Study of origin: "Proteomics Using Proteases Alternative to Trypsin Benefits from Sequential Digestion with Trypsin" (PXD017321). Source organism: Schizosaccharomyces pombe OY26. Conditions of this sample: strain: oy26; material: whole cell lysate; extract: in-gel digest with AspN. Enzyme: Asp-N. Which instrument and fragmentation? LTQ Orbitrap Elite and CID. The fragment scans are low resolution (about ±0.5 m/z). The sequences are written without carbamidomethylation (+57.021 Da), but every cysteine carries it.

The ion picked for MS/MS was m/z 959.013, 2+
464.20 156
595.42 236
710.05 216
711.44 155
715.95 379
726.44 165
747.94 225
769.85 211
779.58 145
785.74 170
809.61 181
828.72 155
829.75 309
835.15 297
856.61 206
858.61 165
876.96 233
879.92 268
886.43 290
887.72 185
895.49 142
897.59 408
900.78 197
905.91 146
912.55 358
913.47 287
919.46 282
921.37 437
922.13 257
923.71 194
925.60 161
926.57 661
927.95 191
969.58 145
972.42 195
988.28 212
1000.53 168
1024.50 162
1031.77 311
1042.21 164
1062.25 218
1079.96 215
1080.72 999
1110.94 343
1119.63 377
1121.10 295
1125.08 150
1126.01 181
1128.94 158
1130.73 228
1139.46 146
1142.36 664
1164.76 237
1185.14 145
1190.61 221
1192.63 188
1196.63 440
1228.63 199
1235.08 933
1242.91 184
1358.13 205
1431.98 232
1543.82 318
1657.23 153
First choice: not identified
Precursor neutral mass: 1916.011 Da